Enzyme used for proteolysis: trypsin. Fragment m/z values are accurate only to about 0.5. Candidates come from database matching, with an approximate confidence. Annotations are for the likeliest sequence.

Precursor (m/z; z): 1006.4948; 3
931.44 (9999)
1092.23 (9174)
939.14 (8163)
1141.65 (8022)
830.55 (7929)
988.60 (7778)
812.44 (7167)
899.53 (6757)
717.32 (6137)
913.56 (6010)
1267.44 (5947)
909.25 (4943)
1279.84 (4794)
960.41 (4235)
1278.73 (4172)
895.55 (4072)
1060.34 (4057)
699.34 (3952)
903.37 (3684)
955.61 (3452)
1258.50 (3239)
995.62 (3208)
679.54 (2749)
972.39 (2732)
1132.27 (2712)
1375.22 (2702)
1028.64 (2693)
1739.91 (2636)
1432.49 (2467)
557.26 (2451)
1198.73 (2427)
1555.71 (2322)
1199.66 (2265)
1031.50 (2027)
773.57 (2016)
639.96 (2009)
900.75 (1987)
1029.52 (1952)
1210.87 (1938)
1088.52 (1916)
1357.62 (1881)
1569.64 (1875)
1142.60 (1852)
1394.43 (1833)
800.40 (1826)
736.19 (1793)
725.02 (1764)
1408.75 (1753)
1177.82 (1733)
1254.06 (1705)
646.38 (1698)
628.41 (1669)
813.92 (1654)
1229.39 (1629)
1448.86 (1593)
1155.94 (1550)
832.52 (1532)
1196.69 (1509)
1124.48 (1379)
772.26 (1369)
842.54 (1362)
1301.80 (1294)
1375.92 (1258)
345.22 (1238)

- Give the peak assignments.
  y11++ 639.96, b12++ 679.54, y13++ 725.02, b6 or b13++ 736.19, b15++ 813.92, y7 842.54, y16++ 895.55, y8 899.53, y25+++ 909.25, y17++ 931.44, b17++ 939.14, b8 972.39, b18++ 995.62, y9 1028.64, y9 M+1 1029.52, b19++ 1060.34, b20++ 1088.52, y20++ 1092.23, y10 1141.65, y10 M+1 1142.60, b22++ 1210.87, b23++ 1267.44, y11 1278.73, b24-H2O++ 1301.80, b12 1357.62, b25++ 1375.22, b26++ 1432.49, y13 1448.86, b14 1569.64, b16 1739.91

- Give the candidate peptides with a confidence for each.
  1. YEAEQDVHNAAEIVGIHLEGPFISENK[Label:13C(6)15N(2)]: 99%

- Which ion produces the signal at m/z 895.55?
  m/z 895.55, ion y16++, the last 16 residues (EIVGIHLEGPFISENK), charge 2+.

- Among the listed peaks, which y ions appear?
  y7, y8, y9, y10, y11, y13, y16, y17, y20 and y25.